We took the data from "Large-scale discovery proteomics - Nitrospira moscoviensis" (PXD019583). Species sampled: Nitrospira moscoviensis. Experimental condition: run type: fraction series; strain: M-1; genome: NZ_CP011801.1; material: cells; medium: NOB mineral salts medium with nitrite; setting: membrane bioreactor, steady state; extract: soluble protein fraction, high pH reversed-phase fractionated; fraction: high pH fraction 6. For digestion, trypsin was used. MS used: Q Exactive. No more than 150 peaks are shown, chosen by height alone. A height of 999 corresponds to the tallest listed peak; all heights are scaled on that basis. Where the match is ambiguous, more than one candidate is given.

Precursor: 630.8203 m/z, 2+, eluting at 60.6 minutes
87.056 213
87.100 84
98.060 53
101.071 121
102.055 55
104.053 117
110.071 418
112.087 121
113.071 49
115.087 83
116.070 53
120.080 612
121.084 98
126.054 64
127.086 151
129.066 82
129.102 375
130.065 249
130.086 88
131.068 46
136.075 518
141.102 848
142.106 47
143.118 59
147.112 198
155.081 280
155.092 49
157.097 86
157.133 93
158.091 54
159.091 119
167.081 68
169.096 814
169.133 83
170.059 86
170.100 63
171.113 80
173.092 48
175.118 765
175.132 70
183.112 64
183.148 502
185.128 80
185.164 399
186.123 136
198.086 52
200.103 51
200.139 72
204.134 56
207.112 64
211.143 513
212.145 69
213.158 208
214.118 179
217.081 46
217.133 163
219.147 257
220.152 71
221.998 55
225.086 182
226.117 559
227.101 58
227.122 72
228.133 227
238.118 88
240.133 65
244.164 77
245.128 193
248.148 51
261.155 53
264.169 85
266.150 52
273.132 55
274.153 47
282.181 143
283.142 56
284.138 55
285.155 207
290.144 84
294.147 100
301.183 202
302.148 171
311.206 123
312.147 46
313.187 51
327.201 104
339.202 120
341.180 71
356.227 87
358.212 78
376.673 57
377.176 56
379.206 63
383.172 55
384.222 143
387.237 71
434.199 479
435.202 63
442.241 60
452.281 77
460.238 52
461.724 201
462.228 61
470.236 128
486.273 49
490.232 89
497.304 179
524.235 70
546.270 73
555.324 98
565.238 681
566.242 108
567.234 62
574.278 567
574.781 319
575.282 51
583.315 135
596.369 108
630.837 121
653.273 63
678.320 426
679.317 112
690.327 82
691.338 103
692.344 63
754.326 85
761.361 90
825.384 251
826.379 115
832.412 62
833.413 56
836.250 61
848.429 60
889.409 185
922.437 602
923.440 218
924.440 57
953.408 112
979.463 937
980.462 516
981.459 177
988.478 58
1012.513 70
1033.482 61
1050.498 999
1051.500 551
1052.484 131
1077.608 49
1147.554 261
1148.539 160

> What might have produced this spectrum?
#1 IPAGPFLMGSDR	99%

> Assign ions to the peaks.
175.12 (y1); 290.14 (y2); 434.20 (y4); 565.24 (y5); 678.32 (y6); 825.38 (y7); 922.44 (y8); 461.72 (y8^2); 979.46 (y9); 490.23 (y9^2); 1050.50 (y10); 1147.55 (y11); 574.28 (y11^2); 211.14 (b2); 282.18 (b3); 339.20 (b4); 583.32 (b6); 158.09 (y1-NH3); 1033.48 (y10-NH3); 264.17 (b3-H2O); 183.15 (a2); 311.21 (a4); 555.32 (a6); 101.07 (int AG-CO); 127.09 (int GP-CO); 129.07 (int AG); 141.10 (int PA-CO); 155.08 (int GP); 169.10 (int PA); 217.13 (int PF-CO); 226.12 (int PAG); 245.13 (int PF); 302.15 (int GPF); 358.21 (int PFL); 470.24 (int PAGPF); 546.27 (int PFLMG); 104.05 (imm(M)); 112.09 (imm(R-NH3)); 120.08 (imm(F)); 121.08 (imm(F) M+1); 142.11 (int PA-CO M+1); 170.10 (int PA M+1); 212.15 (b2 M+1); 227.12 (int PAG M+1); 435.20 (y4 M+1); 462.23 (y8^2 M+1); 566.24 (y5 M+1); 574.78 (y11^2 M+1); 575.28 (y11^2 M+2); 679.32 (y6 M+1); 923.44 (y8 M+1); 924.44 (y8 M+2); 980.46 (y9 M+1); 981.46 (y9 M+2); 1051.50 (y10 M+1)

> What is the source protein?
Sulfatase-modifying factor enzyme-like domain-containing protein (NITMOv2_4541, A0A0K2GJ04), residues 57 to 68.

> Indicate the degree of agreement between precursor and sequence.
The theoretical m/z is 630.8239, which gives an error of -5.7 ppm.

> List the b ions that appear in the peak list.
b2, b3, b4 and b6.